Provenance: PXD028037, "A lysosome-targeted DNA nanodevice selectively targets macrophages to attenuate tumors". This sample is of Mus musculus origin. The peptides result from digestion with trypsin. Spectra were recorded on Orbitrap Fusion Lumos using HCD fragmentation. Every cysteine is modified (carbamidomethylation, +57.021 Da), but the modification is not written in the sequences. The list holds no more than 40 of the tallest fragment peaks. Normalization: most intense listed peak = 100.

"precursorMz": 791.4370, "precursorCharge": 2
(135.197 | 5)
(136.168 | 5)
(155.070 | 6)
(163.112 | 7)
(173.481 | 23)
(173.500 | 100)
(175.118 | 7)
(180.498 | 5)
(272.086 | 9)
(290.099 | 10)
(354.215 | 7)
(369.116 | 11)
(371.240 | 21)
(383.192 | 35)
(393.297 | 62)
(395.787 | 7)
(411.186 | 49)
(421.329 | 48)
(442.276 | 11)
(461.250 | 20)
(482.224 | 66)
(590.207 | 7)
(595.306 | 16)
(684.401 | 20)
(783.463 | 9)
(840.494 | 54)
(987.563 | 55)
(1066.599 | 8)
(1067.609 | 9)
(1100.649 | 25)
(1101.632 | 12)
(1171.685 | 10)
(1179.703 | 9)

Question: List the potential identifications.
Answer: [Gln->pyro-Glu]-QEGLALFGVELAPVR (prob. 99%)

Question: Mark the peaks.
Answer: b_5+ 482.224, y_9+ 987.563, y_8+ 840.494, b_4+ 411.186, a_4+ 383.192, y_10+ 1100.649, y_3+ 371.240, y_6+ 684.401, b_6+ 595.306, y_4+ 442.276, y_11+ 1171.685, y_7+ 783.463, y_3-NH3+ 354.215, y_1+ 175.118

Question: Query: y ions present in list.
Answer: y1, y3, y4, y6, y7, y8, y9, y10 and y11.